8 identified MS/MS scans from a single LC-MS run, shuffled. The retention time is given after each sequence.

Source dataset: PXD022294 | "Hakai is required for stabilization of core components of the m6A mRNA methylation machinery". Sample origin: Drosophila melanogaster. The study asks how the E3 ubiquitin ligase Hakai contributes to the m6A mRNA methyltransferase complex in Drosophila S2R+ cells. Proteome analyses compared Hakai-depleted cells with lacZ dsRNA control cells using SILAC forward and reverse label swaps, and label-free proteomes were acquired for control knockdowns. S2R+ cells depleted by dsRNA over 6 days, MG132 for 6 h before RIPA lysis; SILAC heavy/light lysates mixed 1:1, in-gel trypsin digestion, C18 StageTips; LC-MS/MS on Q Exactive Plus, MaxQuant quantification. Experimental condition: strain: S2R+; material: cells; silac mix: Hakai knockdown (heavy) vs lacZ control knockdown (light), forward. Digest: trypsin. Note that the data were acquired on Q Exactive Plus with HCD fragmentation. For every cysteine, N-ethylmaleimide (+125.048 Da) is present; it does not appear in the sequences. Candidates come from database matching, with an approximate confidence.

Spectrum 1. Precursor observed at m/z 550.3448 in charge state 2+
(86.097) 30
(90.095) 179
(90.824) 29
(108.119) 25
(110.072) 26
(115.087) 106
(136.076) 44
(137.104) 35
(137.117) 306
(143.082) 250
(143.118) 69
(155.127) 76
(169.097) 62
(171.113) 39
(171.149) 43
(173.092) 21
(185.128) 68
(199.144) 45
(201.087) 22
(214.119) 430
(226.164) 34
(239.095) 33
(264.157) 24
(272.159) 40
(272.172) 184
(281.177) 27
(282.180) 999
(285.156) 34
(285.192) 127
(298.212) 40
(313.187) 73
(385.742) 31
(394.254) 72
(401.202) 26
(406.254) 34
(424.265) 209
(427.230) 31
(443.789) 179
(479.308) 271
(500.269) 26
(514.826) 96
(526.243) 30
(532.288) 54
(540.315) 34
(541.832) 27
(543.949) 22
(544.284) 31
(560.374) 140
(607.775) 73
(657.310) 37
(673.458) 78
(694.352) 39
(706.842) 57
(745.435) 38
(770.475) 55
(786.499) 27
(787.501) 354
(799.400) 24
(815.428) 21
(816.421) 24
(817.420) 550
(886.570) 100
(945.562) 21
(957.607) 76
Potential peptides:
1. AAAVNIK(+8.01)PTAK(+8.01) (firm, 99%)
Peak annotations:
(86.097) 30 <Imm-L/I>
(90.095) 179 <n/a>
(90.824) 29 <n/a>
(108.119) 25 <n/a>
(110.072) 26 <n/a>
(115.087) 106 <a2>
(136.076) 44 <n/a>
(137.104) 35 <n/a>
(137.117) 306 <y1-H2O>
(143.082) 250 <b2>
(143.118) 69 <internal AV-CO>
(155.127) 76 <y1>
(169.097) 62 <n/a>
(171.113) 39 <internal AV>
(171.149) 43 <n/a>
(173.092) 21 <internal TA>
(185.128) 68 <n/a>
(199.144) 45 <n/a>
(201.087) 22 <n/a>
(214.119) 430 <b3>
(226.164) 34 <y2>
(239.095) 33 <n/a>
(264.157) 24 <n/a>
(272.159) 40 <n/a>
(272.172) 184 <n/a>
(281.177) 27 <n/a>
(282.180) 999 <n/a>
(285.156) 34 <internal AVN>
(285.192) 127 <a4>
(298.212) 40 <n/a>
(313.187) 73 <b4>
(385.742) 31 <y7-NH3^2+>
(394.254) 72 <y7^2+>
(401.202) 26 <n/a>
(406.254) 34 <y4-H2O>
(424.265) 209 <y4>
(427.230) 31 <b5>
(443.789) 179 <y8^2+>
(479.308) 271 <y9^2+>
(500.269) 26 <n/a>
(514.826) 96 <y10^2+>
(526.243) 30 <n/a>
(532.288) 54 <n/a>
(540.315) 34 <b6>
(541.832) 27 <prec-NH3^2+>
(543.949) 22 <n/a>
(544.284) 31 <n/a>
(560.374) 140 <y5>
(607.775) 73 <n/a>
(657.310) 37 <n/a>
(673.458) 78 <y6>
(694.352) 39 <n/a>
(706.842) 57 <n/a>
(745.435) 38 <n/a>
(770.475) 55 <y7-NH3>
(786.499) 27 <n/a>
(787.501) 354 <y7>
(799.400) 24 <n/a>
(815.428) 21 <n/a>
(816.421) 24 <n/a>
(817.420) 550 <n/a>
(886.570) 100 <y8>
(945.562) 21 <b10>
(957.607) 76 <y9>
Eluted at 24.1 min

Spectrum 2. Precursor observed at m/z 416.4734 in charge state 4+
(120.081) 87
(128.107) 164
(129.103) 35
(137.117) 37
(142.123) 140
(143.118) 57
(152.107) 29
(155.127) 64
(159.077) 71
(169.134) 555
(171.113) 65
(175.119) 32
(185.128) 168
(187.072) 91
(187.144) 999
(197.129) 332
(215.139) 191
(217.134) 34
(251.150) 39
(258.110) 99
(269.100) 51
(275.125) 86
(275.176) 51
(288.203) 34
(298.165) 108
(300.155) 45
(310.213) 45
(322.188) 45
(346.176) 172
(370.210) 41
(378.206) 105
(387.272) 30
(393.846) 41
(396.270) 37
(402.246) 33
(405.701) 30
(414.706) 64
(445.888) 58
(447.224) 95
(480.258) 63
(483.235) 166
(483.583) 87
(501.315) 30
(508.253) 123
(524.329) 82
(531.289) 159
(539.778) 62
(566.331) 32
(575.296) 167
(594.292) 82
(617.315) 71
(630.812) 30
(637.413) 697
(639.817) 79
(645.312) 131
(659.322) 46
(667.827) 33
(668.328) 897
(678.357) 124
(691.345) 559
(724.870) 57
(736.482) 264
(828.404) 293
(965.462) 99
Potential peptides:
1. ITLGEALHHPFFDR(+10.01) (firm, 99%)
Peak annotations:
(120.081) 87 <Imm-F>
(128.107) 164 <n/a>
(129.103) 35 <n/a>
(137.117) 37 <n/a>
(142.123) 140 <n/a>
(143.118) 57 <internal LG-CO>
(152.107) 29 <n/a>
(155.127) 64 <n/a>
(159.077) 71 <internal GE-CO>
(169.134) 555 <n/a>
(171.113) 65 <internal LG>
(175.119) 32 <n/a>
(185.128) 168 <y1>
(187.072) 91 <internal GE>
(187.144) 999 <a2>
(197.129) 332 <b2-H2O>
(215.139) 191 <b2>
(217.134) 34 <n/a>
(251.150) 39 <internal LH>
(258.110) 99 <internal GEA>
(269.100) 51 <n/a>
(275.125) 86 <internal HH>
(275.176) 51 <n/a>
(288.203) 34 <n/a>
(298.165) 108 <n/a>
(300.155) 45 <y2>
(310.213) 45 <b3-H2O>
(322.188) 45 <internal ALH>
(346.176) 172 <y5^2+>
(370.210) 41 <n/a>
(378.206) 105 <n/a>
(387.272) 30 <n/a>
(393.846) 41 <n/a>
(396.270) 37 <n/a>
(402.246) 33 <n/a>
(405.701) 30 <y6-H2O^2+>
(414.706) 64 <y6^2+>
(445.888) 58 <y11^3+>
(447.224) 95 <y3>
(480.258) 63 <n/a>
(483.235) 166 <y7^2+>
(483.583) 87 <y12^3+>
(501.315) 30 <n/a>
(508.253) 123 <n/a>
(524.329) 82 <n/a>
(531.289) 159 <n/a>
(539.778) 62 <y8^2+>
(566.331) 32 <n/a>
(575.296) 167 <y9^2+>
(594.292) 82 <y4>
(617.315) 71 <n/a>
(630.812) 30 <y10-H2O^2+>
(637.413) 697 <n/a>
(639.817) 79 <y10^2+>
(645.312) 131 <n/a>
(659.322) 46 <y11-H2O^2+>
(667.827) 33 <n/a>
(668.328) 897 <y11^2+>
(678.357) 124 <n/a>
(691.345) 559 <y5>
(724.870) 57 <y12^2+>
(736.482) 264 <n/a>
(828.404) 293 <y6>
(965.462) 99 <y7>
Eluted at 103.8 min

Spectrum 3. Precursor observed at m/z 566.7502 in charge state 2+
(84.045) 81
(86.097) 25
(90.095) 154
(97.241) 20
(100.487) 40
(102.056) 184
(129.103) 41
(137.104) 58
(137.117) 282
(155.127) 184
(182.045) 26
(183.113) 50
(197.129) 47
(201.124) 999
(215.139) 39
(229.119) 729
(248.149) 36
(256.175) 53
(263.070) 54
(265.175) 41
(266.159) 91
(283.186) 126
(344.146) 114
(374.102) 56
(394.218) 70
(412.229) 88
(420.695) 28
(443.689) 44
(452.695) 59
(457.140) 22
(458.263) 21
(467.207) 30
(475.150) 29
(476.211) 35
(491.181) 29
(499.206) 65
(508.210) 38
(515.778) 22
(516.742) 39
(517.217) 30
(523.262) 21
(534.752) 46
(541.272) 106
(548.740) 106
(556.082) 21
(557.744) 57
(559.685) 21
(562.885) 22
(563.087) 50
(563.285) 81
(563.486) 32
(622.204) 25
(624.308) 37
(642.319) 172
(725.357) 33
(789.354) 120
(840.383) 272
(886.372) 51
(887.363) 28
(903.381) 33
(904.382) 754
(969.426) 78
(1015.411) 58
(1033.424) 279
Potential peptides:
1. VEDM(+15.99)TEEQK(+8.01) (firm, 99%)
Peak annotations:
(84.045) 81 <Imm-E-H2O>
(86.097) 25 <n/a>
(90.095) 154 <n/a>
(97.241) 20 <n/a>
(100.487) 40 <n/a>
(102.056) 184 <Imm-E>
(129.103) 41 <n/a>
(137.104) 58 <n/a>
(137.117) 282 <y1-H2O>
(155.127) 184 <y1>
(182.045) 26 <n/a>
(183.113) 50 <n/a>
(197.129) 47 <n/a>
(201.124) 999 <a2>
(215.139) 39 <n/a>
(229.119) 729 <b2>
(248.149) 36 <n/a>
(256.175) 53 <n/a>
(263.070) 54 <internal DM(+15.99)>
(265.175) 41 <y2-H2O>
(266.159) 91 <y2-NH3>
(283.186) 126 <y2>
(344.146) 114 <b3>
(374.102) 56 <n/a>
(394.218) 70 <y3-H2O>
(412.229) 88 <y3>
(420.695) 28 <y7-CH4SO^2+>
(443.689) 44 <y7-H2O^2+>
(452.695) 59 <y7^2+>
(457.140) 22 <n/a>
(458.263) 21 <n/a>
(467.207) 30 <n/a>
(475.150) 29 <n/a>
(476.211) 35 <n/a>
(491.181) 29 <b4>
(499.206) 65 <n/a>
(508.210) 38 <y8-H2O^2+>
(515.778) 22 <n/a>
(516.742) 39 <n/a>
(517.217) 30 <y8^2+>
(523.262) 21 <y4-H2O>
(534.752) 46 <prec-CH4SO^2+>
(541.272) 106 <y4>
(548.740) 106 <n/a>
(556.082) 21 <n/a>
(557.744) 57 <prec-H2O^2+>
(559.685) 21 <n/a>
(562.885) 22 <n/a>
(563.087) 50 <n/a>
(563.285) 81 <n/a>
(563.486) 32 <n/a>
(622.204) 25 <n/a>
(624.308) 37 <y5-H2O>
(642.319) 172 <y5>
(725.357) 33 <y6-CH4SO>
(789.354) 120 <y6>
(840.383) 272 <y7-CH4SO>
(886.372) 51 <y7-H2O>
(887.363) 28 <y7-NH3>
(903.381) 33 <n/a>
(904.382) 754 <y7>
(969.426) 78 <y8-CH4SO>
(1015.411) 58 <y8-H2O>
(1033.424) 279 <y8>
Eluted at 10.4 min

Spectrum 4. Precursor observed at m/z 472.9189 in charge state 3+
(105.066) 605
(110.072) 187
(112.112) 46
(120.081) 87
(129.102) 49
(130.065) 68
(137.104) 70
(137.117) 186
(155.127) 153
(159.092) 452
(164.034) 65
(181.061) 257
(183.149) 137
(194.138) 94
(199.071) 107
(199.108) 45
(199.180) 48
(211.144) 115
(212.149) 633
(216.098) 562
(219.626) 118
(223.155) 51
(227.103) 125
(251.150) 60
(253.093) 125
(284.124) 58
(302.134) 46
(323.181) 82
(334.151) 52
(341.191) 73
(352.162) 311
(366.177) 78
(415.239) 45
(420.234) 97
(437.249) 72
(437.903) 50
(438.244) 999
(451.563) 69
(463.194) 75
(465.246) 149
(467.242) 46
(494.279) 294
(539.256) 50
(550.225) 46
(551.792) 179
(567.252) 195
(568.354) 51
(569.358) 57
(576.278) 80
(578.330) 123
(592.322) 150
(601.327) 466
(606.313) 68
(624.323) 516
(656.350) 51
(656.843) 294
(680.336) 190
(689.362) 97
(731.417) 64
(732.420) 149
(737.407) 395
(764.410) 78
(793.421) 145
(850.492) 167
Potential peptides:
1. SQVDHIIWPEGK(+8.01) (firm, 99%)
Peak annotations:
(105.066) 605 <n/a>
(110.072) 187 <Imm-H>
(112.112) 46 <n/a>
(120.081) 87 <n/a>
(129.102) 49 <n/a>
(130.065) 68 <n/a>
(137.104) 70 <n/a>
(137.117) 186 <y1-H2O>
(155.127) 153 <y1>
(159.092) 452 <Imm-W>
(164.034) 65 <n/a>
(181.061) 257 <n/a>
(183.149) 137 <n/a>
(194.138) 94 <y2-H2O>
(199.071) 107 <b2-NH3>
(199.108) 45 <internal PE-CO>
(199.180) 48 <n/a>
(211.144) 115 <n/a>
(212.149) 633 <y2>
(216.098) 562 <b2>
(219.626) 118 <y4^2+>
(223.155) 51 <internal HI-CO>
(227.103) 125 <internal PE>
(251.150) 60 <internal HI>
(253.093) 125 <internal DH>
(284.124) 58 <internal PEG>
(302.134) 46 <n/a>
(323.181) 82 <y3-H2O>
(334.151) 52 <n/a>
(341.191) 73 <y3>
(352.162) 311 <internal VDH>
(366.177) 78 <internal DHI>
(415.239) 45 <n/a>
(420.234) 97 <y4-H2O>
(437.249) 72 <n/a>
(437.903) 50 <n/a>
(438.244) 999 <y4>
(451.563) 69 <n/a>
(463.194) 75 <n/a>
(465.246) 149 <internal VDHI>
(467.242) 46 <prec-NH3^3+>
(494.279) 294 <y8^2+>
(539.256) 50 <a5>
(550.225) 46 <b5-NH3>
(551.792) 179 <y9^2+>
(567.252) 195 <b5>
(568.354) 51 <n/a>
(569.358) 57 <n/a>
(576.278) 80 <n/a>
(578.330) 123 <n/a>
(592.322) 150 <y10-H2O^2+>
(601.327) 466 <y10^2+>
(606.313) 68 <y5-H2O>
(624.323) 516 <y5>
(656.350) 51 <y11-H2O^2+>
(656.843) 294 <y11-NH3^2+>
(680.336) 190 <b6>
(689.362) 97 <n/a>
(731.417) 64 <n/a>
(732.420) 149 <n/a>
(737.407) 395 <y6>
(764.410) 78 <n/a>
(793.421) 145 <b7>
(850.492) 167 <y7>
Eluted at 74.1 min

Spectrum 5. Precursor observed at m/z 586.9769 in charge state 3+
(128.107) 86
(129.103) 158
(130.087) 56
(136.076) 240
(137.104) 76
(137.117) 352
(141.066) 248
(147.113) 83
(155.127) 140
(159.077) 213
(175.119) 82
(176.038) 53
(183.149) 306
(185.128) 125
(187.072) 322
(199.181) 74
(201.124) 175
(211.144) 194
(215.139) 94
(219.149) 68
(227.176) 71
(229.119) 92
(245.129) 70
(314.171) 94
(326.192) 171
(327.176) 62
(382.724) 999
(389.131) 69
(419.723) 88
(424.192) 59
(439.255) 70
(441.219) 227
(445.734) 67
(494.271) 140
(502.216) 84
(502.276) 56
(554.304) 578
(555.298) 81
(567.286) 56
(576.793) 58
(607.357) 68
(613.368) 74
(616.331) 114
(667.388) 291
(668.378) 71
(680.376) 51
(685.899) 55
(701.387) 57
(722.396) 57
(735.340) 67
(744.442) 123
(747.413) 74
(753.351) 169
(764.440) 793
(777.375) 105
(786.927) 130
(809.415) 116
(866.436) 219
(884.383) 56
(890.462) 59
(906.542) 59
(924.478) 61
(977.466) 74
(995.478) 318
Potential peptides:
1. ADSDLK(+8.01)DLEPLIDNGK(+8.01) (firm, 99%)
Peak annotations:
(128.107) 86 <n/a>
(129.103) 158 <n/a>
(130.087) 56 <n/a>
(136.076) 240 <n/a>
(137.104) 76 <n/a>
(137.117) 352 <y1-H2O>
(141.066) 248 <n/a>
(147.113) 83 <n/a>
(155.127) 140 <y1>
(159.077) 213 <a2>
(175.119) 82 <n/a>
(176.038) 53 <n/a>
(183.149) 306 <internal PL-CO>
(185.128) 125 <n/a>
(187.072) 322 <b2>
(199.181) 74 <internal LI-CO>
(201.124) 175 <internal DL-CO>
(211.144) 194 <internal PL>
(215.139) 94 <n/a>
(219.149) 68 <n/a>
(227.176) 71 <internal LI>
(229.119) 92 <internal DL>
(245.129) 70 <n/a>
(314.171) 94 <n/a>
(326.192) 171 <y3>
(327.176) 62 <n/a>
(382.724) 999 <y7^2+>
(389.131) 69 <b4>
(419.723) 88 <n/a>
(424.192) 59 <y4-NH3>
(439.255) 70 <internal PLID>
(441.219) 227 <y4>
(445.734) 67 <n/a>
(494.271) 140 <internal K(+8.01)DLE>
(502.216) 84 <b5>
(502.276) 56 <n/a>
(554.304) 578 <y5>
(555.298) 81 <n/a>
(567.286) 56 <n/a>
(576.793) 58 <n/a>
(607.357) 68 <n/a>
(613.368) 74 <n/a>
(616.331) 114 <n/a>
(667.388) 291 <y6>
(668.378) 71 <n/a>
(680.376) 51 <n/a>
(685.899) 55 <y12^2+>
(701.387) 57 <n/a>
(722.396) 57 <n/a>
(735.340) 67 <b7-H2O>
(744.442) 123 <n/a>
(747.413) 74 <y7-NH3>
(753.351) 169 <b7>
(764.440) 793 <y7>
(777.375) 105 <n/a>
(786.927) 130 <y14^2+>
(809.415) 116 <n/a>
(866.436) 219 <b8>
(884.383) 56 <n/a>
(890.462) 59 <n/a>
(906.542) 59 <n/a>
(924.478) 61 <n/a>
(977.466) 74 <b9-H2O>
(995.478) 318 <b9>
Eluted at 98.1 min

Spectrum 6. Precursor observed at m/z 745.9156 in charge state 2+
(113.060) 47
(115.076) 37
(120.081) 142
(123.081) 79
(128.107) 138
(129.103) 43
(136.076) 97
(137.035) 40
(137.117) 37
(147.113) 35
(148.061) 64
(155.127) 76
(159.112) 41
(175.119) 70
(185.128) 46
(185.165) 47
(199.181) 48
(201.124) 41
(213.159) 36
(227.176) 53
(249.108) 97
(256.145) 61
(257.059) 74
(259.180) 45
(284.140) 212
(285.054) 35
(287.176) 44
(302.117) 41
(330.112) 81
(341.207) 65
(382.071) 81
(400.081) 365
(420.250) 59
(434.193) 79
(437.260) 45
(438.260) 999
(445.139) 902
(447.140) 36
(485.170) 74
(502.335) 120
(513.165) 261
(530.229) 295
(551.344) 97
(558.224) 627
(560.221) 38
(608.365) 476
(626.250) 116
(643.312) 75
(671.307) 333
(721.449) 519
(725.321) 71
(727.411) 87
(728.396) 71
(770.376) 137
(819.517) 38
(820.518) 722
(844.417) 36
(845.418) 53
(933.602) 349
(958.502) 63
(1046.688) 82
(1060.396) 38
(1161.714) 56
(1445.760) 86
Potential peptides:
1. CTDLIVLGLPWK(+8.01) (firm, 99%)
Peak annotations:
(113.060) 47 <n/a>
(115.076) 37 <n/a>
(120.081) 142 <n/a>
(123.081) 79 <n/a>
(128.107) 138 <n/a>
(129.103) 43 <n/a>
(136.076) 97 <n/a>
(137.035) 40 <n/a>
(137.117) 37 <y1-H2O>
(147.113) 35 <n/a>
(148.061) 64 <n/a>
(155.127) 76 <y1>
(159.112) 41 <n/a>
(175.119) 70 <n/a>
(185.128) 46 <n/a>
(185.165) 47 <internal IV-CO>
(199.181) 48 <internal LI-CO>
(201.124) 41 <n/a>
(213.159) 36 <internal IV>
(227.176) 53 <internal LI>
(249.108) 97 <n/a>
(256.145) 61 <internal PW-CO>
(257.059) 74 <n/a>
(259.180) 45 <n/a>
(284.140) 212 <internal PW>
(285.054) 35 <n/a>
(287.176) 44 <n/a>
(302.117) 41 <a2>
(330.112) 81 <b2>
(341.207) 65 <y2>
(382.071) 81 <n/a>
(400.081) 365 <n/a>
(420.250) 59 <y3-H2O>
(434.193) 79 <n/a>
(437.260) 45 <n/a>
(438.260) 999 <y3>
(445.139) 902 <b3>
(447.140) 36 <n/a>
(485.170) 74 <n/a>
(502.335) 120 <n/a>
(513.165) 261 <n/a>
(530.229) 295 <a4>
(551.344) 97 <y4>
(558.224) 627 <b4>
(560.221) 38 <n/a>
(608.365) 476 <y5>
(626.250) 116 <n/a>
(643.312) 75 <a5>
(671.307) 333 <b5>
(721.449) 519 <y6>
(725.321) 71 <n/a>
(727.411) 87 <n/a>
(728.396) 71 <n/a>
(770.376) 137 <b6>
(819.517) 38 <n/a>
(820.518) 722 <y7>
(844.417) 36 <n/a>
(845.418) 53 <n/a>
(933.602) 349 <y8>
(958.502) 63 <n/a>
(1046.688) 82 <y9>
(1060.396) 38 <n/a>
(1161.714) 56 <y10>
(1445.760) 86 <n/a>
Eluted at 156.0 min

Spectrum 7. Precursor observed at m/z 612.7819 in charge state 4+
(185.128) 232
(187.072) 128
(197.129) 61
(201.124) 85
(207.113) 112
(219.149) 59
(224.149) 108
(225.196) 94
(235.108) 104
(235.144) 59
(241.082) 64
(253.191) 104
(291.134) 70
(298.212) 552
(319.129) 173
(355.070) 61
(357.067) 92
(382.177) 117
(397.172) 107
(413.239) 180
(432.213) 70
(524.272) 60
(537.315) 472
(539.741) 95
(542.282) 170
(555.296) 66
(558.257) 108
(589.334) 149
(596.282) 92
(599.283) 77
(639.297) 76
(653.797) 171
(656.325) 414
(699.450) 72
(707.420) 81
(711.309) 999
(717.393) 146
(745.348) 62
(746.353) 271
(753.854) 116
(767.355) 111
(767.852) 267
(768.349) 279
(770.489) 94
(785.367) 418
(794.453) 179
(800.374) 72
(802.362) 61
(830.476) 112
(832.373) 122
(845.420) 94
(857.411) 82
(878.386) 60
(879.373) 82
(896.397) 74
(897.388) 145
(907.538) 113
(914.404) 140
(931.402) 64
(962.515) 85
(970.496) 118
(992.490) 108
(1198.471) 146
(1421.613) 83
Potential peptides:
1. SK(+8.01)YDYHEFLDDLEENEDIR(+10.01) (firm, 99%)
Peak annotations:
(185.128) 232 <y1>
(187.072) 128 <n/a>
(197.129) 61 <n/a>
(201.124) 85 <n/a>
(207.113) 112 <n/a>
(219.149) 59 <n/a>
(224.149) 108 <b2>
(225.196) 94 <n/a>
(235.108) 104 <n/a>
(235.144) 59 <n/a>
(241.082) 64 <n/a>
(253.191) 104 <n/a>
(291.134) 70 <n/a>
(298.212) 552 <y2>
(319.129) 173 <n/a>
(355.070) 61 <n/a>
(357.067) 92 <n/a>
(382.177) 117 <n/a>
(397.172) 107 <n/a>
(413.239) 180 <y3>
(432.213) 70 <n/a>
(524.272) 60 <y4-H2O>
(537.315) 472 <n/a>
(539.741) 95 <b8^2+>
(542.282) 170 <y4>
(555.296) 66 <n/a>
(558.257) 108 <n/a>
(589.334) 149 <n/a>
(596.282) 92 <b9^2+>
(599.283) 77 <n/a>
(639.297) 76 <y5-NH3>
(653.797) 171 <b10^2+>
(656.325) 414 <y5>
(699.450) 72 <n/a>
(707.420) 81 <n/a>
(711.309) 999 <b11^2+>
(717.393) 146 <n/a>
(745.348) 62 <n/a>
(746.353) 271 <n/a>
(753.854) 116 <n/a>
(767.355) 111 <y6-H2O>
(767.852) 267 <b12^2+>
(768.349) 279 <b12^2+ iso1>
(770.489) 94 <n/a>
(785.367) 418 <y6>
(794.453) 179 <n/a>
(800.374) 72 <n/a>
(802.362) 61 <b6>
(830.476) 112 <n/a>
(832.373) 122 <b13^2+>
(845.420) 94 <n/a>
(857.411) 82 <n/a>
(878.386) 60 <n/a>
(879.373) 82 <n/a>
(896.397) 74 <y7-H2O>
(897.388) 145 <y7-NH3>
(907.538) 113 <n/a>
(914.404) 140 <y7>
(931.402) 64 <b7>
(962.515) 85 <n/a>
(970.496) 118 <n/a>
(992.490) 108 <n/a>
(1198.471) 146 <n/a>
(1421.613) 83 <b11>
Eluted at 123.5 min

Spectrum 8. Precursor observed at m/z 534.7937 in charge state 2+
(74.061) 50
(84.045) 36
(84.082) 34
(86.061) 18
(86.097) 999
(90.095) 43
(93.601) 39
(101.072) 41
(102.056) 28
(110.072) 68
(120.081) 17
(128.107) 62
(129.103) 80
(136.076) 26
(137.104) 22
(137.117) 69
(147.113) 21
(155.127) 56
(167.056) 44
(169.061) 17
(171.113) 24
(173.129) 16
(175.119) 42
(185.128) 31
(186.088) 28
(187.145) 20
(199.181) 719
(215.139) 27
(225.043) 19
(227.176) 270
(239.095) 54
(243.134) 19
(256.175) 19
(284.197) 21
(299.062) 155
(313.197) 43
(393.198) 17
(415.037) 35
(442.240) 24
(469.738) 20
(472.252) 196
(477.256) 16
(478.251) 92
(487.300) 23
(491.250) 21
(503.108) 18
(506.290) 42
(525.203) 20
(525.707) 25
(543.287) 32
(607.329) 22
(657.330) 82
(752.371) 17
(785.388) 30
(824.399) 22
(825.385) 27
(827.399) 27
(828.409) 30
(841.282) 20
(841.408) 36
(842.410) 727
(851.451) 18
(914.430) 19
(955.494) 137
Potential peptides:
1. ILGQNTEGTK(+8.01) (firm, 99%)
Peak annotations:
(74.061) 50 <Imm-T>
(84.045) 36 <Imm-E-H2O>
(84.082) 34 <n/a>
(86.061) 18 <n/a>
(86.097) 999 <Imm-L/I>
(90.095) 43 <n/a>
(93.601) 39 <n/a>
(101.072) 41 <Imm-Q>
(102.056) 28 <Imm-E>
(110.072) 68 <n/a>
(120.081) 17 <n/a>
(128.107) 62 <n/a>
(129.103) 80 <n/a>
(136.076) 26 <n/a>
(137.104) 22 <n/a>
(137.117) 69 <y1-H2O>
(147.113) 21 <n/a>
(155.127) 56 <y1>
(167.056) 44 <n/a>
(169.061) 17 <n/a>
(171.113) 24 <internal LG>
(173.129) 16 <n/a>
(175.119) 42 <n/a>
(185.128) 31 <n/a>
(186.088) 28 <internal GQ>
(187.145) 20 <n/a>
(199.181) 719 <a2>
(215.139) 27 <n/a>
(225.043) 19 <n/a>
(227.176) 270 <b2>
(239.095) 54 <n/a>
(243.134) 19 <n/a>
(256.175) 19 <y2>
(284.197) 21 <b3>
(299.062) 155 <n/a>
(313.197) 43 <y3>
(393.198) 17 <y7^2+>
(415.037) 35 <n/a>
(442.240) 24 <y4>
(469.738) 20 <y9-NH3^2+>
(472.252) 196 <n/a>
(477.256) 16 <n/a>
(478.251) 92 <y9^2+>
(487.300) 23 <n/a>
(491.250) 21 <n/a>
(503.108) 18 <n/a>
(506.290) 42 <n/a>
(525.203) 20 <n/a>
(525.707) 25 <n/a>
(543.287) 32 <y5>
(607.329) 22 <n/a>
(657.330) 82 <y6>
(752.371) 17 <n/a>
(785.388) 30 <y7>
(824.399) 22 <y8-H2O>
(825.385) 27 <y8-NH3>
(827.399) 27 <n/a>
(828.409) 30 <n/a>
(841.282) 20 <n/a>
(841.408) 36 <n/a>
(842.410) 727 <y8>
(851.451) 18 <n/a>
(914.430) 19 <n/a>
(955.494) 137 <y9>
Eluted at 25.0 min